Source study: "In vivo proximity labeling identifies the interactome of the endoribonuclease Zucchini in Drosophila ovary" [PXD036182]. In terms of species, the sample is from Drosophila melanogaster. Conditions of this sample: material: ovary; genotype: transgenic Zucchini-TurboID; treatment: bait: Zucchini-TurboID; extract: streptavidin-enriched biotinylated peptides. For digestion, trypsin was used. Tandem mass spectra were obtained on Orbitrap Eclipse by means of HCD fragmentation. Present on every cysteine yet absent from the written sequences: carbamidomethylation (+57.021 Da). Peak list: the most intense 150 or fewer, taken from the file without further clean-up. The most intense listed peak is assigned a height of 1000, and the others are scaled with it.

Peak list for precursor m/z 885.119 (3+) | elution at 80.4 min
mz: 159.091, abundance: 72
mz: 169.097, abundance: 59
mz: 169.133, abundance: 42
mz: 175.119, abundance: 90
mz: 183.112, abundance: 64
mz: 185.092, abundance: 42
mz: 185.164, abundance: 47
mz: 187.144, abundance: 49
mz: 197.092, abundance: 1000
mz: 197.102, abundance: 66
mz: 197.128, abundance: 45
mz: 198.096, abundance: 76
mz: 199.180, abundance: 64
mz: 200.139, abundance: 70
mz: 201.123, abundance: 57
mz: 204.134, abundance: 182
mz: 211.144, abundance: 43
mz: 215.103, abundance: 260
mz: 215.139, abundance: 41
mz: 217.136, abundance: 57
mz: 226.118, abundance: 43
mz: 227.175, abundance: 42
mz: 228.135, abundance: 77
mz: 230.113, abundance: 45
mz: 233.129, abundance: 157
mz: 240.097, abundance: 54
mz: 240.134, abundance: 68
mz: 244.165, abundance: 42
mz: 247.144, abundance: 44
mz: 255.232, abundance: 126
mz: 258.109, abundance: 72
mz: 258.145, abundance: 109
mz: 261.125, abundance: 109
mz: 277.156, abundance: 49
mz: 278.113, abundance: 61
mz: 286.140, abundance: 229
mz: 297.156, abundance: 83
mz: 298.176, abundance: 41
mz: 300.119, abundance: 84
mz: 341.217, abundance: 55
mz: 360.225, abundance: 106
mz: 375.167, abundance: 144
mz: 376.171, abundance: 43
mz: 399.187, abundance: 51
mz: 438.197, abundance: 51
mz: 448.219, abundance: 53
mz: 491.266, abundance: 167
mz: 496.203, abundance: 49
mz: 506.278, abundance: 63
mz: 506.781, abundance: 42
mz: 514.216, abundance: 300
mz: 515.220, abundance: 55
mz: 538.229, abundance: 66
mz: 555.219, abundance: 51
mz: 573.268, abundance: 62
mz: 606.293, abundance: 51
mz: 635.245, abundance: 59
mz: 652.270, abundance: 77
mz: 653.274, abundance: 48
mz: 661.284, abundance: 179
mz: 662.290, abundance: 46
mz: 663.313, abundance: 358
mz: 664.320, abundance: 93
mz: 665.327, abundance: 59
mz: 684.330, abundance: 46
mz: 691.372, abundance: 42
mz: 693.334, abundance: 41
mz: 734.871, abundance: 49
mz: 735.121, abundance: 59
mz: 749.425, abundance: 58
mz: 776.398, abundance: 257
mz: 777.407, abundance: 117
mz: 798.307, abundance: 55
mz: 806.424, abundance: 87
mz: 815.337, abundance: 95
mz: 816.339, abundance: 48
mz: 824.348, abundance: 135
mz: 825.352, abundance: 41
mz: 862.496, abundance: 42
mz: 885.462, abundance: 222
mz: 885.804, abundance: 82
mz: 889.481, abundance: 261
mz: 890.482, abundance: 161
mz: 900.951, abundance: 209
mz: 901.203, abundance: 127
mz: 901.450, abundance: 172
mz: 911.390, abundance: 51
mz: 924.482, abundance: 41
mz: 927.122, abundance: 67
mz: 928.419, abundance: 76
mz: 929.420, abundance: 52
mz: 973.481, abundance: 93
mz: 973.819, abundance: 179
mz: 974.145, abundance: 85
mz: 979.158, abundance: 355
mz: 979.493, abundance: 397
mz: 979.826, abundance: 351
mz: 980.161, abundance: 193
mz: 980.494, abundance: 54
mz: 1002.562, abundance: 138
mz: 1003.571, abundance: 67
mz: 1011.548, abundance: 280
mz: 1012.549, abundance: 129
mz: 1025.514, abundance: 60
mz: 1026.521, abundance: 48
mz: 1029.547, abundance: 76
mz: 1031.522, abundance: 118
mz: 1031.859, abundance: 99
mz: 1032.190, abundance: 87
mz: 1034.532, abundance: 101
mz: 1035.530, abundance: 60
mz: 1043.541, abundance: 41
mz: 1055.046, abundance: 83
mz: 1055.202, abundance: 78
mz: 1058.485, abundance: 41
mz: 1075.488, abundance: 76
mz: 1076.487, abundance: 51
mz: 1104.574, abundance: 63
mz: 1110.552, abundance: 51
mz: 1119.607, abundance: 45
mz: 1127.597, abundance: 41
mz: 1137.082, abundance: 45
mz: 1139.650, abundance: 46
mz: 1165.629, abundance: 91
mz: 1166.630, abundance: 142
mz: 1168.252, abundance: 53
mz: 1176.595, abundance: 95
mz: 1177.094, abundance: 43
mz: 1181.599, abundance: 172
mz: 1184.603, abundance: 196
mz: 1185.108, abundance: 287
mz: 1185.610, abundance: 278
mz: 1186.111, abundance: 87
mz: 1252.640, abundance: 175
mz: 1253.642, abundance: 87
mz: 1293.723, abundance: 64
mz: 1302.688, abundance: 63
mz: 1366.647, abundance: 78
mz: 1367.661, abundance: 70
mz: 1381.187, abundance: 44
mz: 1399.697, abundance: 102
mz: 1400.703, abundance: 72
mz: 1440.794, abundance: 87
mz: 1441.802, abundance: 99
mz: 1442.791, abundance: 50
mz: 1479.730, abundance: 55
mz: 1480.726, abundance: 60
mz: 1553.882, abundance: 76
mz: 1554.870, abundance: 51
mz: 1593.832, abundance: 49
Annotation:
mz,ion
204.134,y2
360.225,y4
491.266,y5
606.293,y6
663.313,y7
776.398,y8
889.481,y9
1002.562,y10
1165.629,y11
1293.723,y12
1440.794,y13
1553.882,y14
1184.603,y20(2+)
215.103,b2
286.140,b3
197.092,b2-H2O
258.145,a3
240.134,AAP internal
375.167,PYN internal
538.229,PYNY internal
555.219,YNYN internal
652.270,PYNYN internal
815.337,PYNYNY internal
198.096,b2-H2O isotope
376.171,PYN internal isotope
653.274,PYNYN internal isotope
664.320,y7 isotope
665.327,y7 2nd isotope
777.407,y8 isotope
816.339,PYNYNY internal isotope
890.482,y9 isotope
1003.571,y10 isotope
1185.108,y20(2+) isotope
1185.610,y20(2+) 2nd isotope
1186.111,y20(2+) 3rd isotope
1441.802,y13 isotope
Putative IDs:
  [+42.0106]-TAAPYNYNYIFKYIIIGDMGVGK (0.99)
Modified residues: acetylation on the N-terminus; Monoisotopic mass: 2652.3298 Da; Cleavages seen: 14 of 22; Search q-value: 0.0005; Measured neutral mass: 2652.335 Da; Residues the ladder does not order: T1-A2, P4-Y9, G20-V21, G22-K23